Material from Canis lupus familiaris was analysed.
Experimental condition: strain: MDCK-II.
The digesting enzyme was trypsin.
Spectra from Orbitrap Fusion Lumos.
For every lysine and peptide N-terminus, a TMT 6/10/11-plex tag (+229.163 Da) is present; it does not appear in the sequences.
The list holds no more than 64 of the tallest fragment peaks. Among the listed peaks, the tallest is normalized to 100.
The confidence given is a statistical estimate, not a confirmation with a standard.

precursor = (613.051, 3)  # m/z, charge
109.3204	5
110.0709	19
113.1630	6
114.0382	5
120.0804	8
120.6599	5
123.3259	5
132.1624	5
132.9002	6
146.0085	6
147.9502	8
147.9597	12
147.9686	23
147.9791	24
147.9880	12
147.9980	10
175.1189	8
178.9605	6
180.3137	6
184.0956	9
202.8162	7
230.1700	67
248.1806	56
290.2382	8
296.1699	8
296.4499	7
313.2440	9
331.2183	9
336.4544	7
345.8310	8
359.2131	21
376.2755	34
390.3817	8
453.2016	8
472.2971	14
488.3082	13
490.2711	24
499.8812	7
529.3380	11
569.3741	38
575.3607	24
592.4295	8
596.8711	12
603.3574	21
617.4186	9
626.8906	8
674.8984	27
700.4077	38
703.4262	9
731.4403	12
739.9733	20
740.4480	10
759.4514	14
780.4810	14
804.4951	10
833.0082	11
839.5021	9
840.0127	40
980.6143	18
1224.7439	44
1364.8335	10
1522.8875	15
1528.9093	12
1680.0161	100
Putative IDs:
- ELIDKYQLK: 99%
PTMs: only the fixed ones; Share of listed intensity explained: 31%; Cleavages seen: 8 of 8; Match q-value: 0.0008; Precursor neutral mass: 1836.131 Da; Residues whose order the peaks leave open: none
Annotated peaks: 376.2755: y_1 +K, 617.4186: y_3 +QL, 780.4810: y_4 +Y, 569.3741: y_5²⁺ +K, 626.8906: y_6²⁺ +D, 739.9733: y_8²⁺ +LI, 359.2131: b_1 +E, 472.2971: b_2 +L, 700.4077: b_4 +ID, 529.3380: b_5²⁺ +K, 674.8984: b_7²⁺ +YQ, 731.4403: b_8²⁺ +L, 331.2183: a_1, 230.1700: whole tag